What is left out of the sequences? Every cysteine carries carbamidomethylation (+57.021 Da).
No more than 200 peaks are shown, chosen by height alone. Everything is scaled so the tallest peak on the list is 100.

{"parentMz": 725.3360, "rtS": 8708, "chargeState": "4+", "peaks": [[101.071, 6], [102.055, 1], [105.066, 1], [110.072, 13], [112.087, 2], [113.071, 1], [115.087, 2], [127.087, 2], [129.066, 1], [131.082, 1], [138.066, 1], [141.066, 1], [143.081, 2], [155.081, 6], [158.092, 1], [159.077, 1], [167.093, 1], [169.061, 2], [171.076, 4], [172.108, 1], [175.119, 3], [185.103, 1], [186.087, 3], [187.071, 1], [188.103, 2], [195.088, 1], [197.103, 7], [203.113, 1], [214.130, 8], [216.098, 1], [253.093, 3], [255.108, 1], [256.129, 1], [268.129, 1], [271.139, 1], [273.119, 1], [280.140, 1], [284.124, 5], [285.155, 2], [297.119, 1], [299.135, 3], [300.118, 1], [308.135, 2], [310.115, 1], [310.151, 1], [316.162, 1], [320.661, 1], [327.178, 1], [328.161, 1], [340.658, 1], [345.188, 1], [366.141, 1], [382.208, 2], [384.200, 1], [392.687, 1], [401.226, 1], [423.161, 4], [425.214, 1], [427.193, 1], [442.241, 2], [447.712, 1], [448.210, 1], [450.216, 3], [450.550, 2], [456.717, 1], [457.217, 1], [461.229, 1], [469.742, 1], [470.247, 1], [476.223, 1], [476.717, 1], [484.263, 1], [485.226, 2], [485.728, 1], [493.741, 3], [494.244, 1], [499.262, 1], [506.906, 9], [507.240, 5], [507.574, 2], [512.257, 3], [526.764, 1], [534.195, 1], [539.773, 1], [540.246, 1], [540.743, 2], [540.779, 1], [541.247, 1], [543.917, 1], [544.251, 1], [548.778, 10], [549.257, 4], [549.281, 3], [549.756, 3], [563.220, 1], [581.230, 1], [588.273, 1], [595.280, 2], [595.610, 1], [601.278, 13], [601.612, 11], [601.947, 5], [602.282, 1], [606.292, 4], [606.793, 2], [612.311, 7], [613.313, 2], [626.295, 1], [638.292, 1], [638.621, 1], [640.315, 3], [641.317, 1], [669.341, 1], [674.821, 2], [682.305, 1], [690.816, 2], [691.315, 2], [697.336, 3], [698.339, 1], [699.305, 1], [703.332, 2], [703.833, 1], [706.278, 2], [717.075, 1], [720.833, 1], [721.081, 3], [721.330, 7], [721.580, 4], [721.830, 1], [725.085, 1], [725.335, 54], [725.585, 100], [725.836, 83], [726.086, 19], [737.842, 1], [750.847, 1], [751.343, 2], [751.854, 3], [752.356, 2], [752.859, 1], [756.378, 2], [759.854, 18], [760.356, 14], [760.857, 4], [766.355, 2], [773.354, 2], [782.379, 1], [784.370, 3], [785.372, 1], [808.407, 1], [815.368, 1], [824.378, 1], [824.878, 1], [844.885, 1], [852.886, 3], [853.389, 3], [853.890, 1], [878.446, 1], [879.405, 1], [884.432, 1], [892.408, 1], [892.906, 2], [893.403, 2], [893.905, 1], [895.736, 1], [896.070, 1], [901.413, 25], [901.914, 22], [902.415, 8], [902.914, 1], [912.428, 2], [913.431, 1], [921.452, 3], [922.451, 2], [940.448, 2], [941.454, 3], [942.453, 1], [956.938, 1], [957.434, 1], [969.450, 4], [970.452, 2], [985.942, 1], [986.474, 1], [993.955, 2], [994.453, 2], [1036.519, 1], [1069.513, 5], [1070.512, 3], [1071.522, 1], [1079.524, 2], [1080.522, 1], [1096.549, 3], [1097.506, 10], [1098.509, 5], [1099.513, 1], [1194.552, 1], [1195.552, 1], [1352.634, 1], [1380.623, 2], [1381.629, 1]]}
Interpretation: GRP[Oxidation]GQQGSQGQPGEP[Oxidation]GHDGTP[Oxidation]GRP[Oxidation]GPP[Oxidation]GR [65%]
Neutral mass: 2897.315 Da
Peak labels: 725.585 -> parent^4 M+1 | 725.836 -> parent^4 M+2 | 725.335 -> parent^4 | 901.413 -> y18^2 | 901.914 -> y18^2 M+1 | 726.086 -> parent^4 M+3 | 759.854 -> y15^2 | 760.356 -> y15^2 M+1 | 110.072 -> immonium H | 601.278 -> y18^3 | 601.612 -> y18^3 M+1 | 1097.506 -> b11 | 548.778 -> y11^2 | 506.906 -> y15^3 | 902.415 -> y18^2 M+2 | 214.130 -> b2 | 612.311 -> y6 | 197.103 -> b2-NH3 | 721.330 -> parent-NH3^4 M+1 | 155.081 -> internal-PG | 101.071 -> immonium Q | 507.240 -> y15^3 M+1 | 1069.513 -> a11 | 601.947 -> y18^3 M+2 | 1098.509 -> b11 M+1 | 284.124 -> internal-PGE | 549.257 -> b11^2 | 760.857 -> y15^2 M+2 | 969.450 -> b10 | 606.292 -> y12^2 | 171.076 -> internal-P[Oxidation]G | 721.580 -> parent-NH3^4 M+2 | 423.161 -> internal-P[Oxidation]GHD | 921.452 -> y9-NH3 | 721.081 -> parent-NH3^4 | 1070.512 -> a11 M+1 | 549.756 -> b11^2 M+1 | 512.257 -> b5 | 784.370 -> b8 | 697.336 -> b7 | 852.886 -> y17^2 | 186.087 -> internal-GQ | 640.315 -> b6 | 450.216 -> y13^3 | 941.454 -> a10 | 253.093 -> internal-HD | 299.135 -> internal-P[Oxidation]GQ | 853.389 -> y17^2 M+1 | 175.119 -> y1 | 1096.549 -> y11 | 549.281 -> y11^2 M+1 | 613.313 -> y6 M+1 | 606.793 -> y12^2 M+1 | 308.135 -> internal-P[Oxidation]GH | 690.816 -> b14^2 | 912.428 -> b9 | 1079.524 -> y11-NH3 | 188.103 -> internal-SQ-CO | 703.332 -> y14^2 | 970.452 -> b10 M+1 | 892.906 -> y18-NH3^2 | 993.955 -> y20^2 | 756.378 -> a8 | 540.743 -> b11-NH3^2 | 127.087 -> internal-PG-CO | 595.280 -> y6-NH3 | 112.087 -> immonium R-NH3 | 485.226 -> b10^2 | 507.574 -> y15^3 M+2 | 691.315 -> b14^2 M+1 | 922.451 -> y9-NH3 M+1 | 143.081 -> internal-P[Oxidation]G-CO | 674.821 -> y13^2 | 751.343 -> y15-NH3^2 | 766.355 -> b8-H2O | 450.550 -> y13^3 M+1 | 169.061 -> internal-GE-H2O | 994.453 -> y20^2 M+1 | 893.403 -> y18-NH3^2 M+1 | 1380.623 -> b14 | 442.241 -> y4 | 195.088 -> internal-GH | 484.263 -> a5 | 167.093 -> internal-GH-CO | 456.717 -> b9^2 | 425.214 -> y4-NH3 | 721.830 -> parent-NH3^4 M+3 | 669.341 -> a7 | 427.193 -> internal-P[Oxidation]GQQ | 310.151 -> b3-NH3 | 1099.513 -> b11 M+2 | 476.223 -> b10-H2O^2 | 913.431 -> b9 M+1 | 102.055 -> immonium E | 447.712 -> b9-H2O^2 | 1381.629 -> b14 M+1 | 892.408 -> y18-H2O^2 | 896.070 -> y27^3 M+1 | 884.432 -> a9 | 187.071 -> internal-GE | 703.833 -> y14^2 M+1 | 942.453 -> a10 M+1 | 255.108 -> internal-QGS-H2O | 216.098 -> internal-SQ | 273.119 -> internal-QGS | 469.742 -> y9^2 | 785.372 -> b8 M+1 | 698.339 -> b7 M+1 | 902.914 -> y18^2 M+3 | 141.066 -> internal-GT-H2O | 540.246 -> b11-H2O^2 | 1194.552 -> b12 | 1080.522 -> y11-NH3 M+1 | 328.161 -> y3-NH3 | 158.092 -> y1-NH3 | 824.378 -> y16^2 | 539.773 -> y11-H2O^2 | 750.847 -> y15-H2O^2 | 461.229 -> y9-NH3^2 | 470.247 -> y9^2 M+1 | 159.077 -> internal-GT | 853.890 -> y17^2 M+2 | 499.262 -> y5 | 641.317 -> b6 M+1 | 392.687 -> b8^2 | 808.407 -> y8-NH3 | 384.200 -> b4 | 1071.522 -> a11 M+2 | 131.082 -> internal-GT-CO | 626.295 -> b13^2 | 476.717 -> b10-NH3^2 | 1352.634 -> a14 | 602.282 -> y18^3 M+3 | 893.905 -> y18-NH3^2 M+2 | 310.115 -> internal-GHD | 340.658 -> b7-NH3^2 | 895.736 -> y27^3 | 300.118 -> internal-GEP[Oxidation] | 581.230 -> internal-P[Oxidation]GHDGT | 541.247 -> b11-NH3^2 M+1 | 815.368 -> y16-H2O^2 | 268.129 -> internal-P[Oxidation]GP | 957.434 -> y19-NH3^2 M+1 | 345.188 -> y3 | 682.305 -> b14-NH3^2 | 956.938 -> y19-NH3^2 | 485.728 -> b10^2 M+1 | 327.178 -> b3 | 448.210 -> b9-H2O^2 M+1 | 824.878 -> y16^2 M+1 | 320.661 -> b6^2 | 720.833 -> parent-H2O^4 | 457.217 -> b9^2 M+1 | 1195.552 -> b12 M+1

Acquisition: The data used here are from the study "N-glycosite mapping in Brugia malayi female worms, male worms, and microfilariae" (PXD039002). The sample originates from Brugia malayi. The sample: material: whole worms; time: adult male; treatment: PNGase F deglycosylation in 18O water; extract: total tryptic peptides (no enrichment). The peptides result from digestion with trypsin. MS/MS acquired on Q Exactive.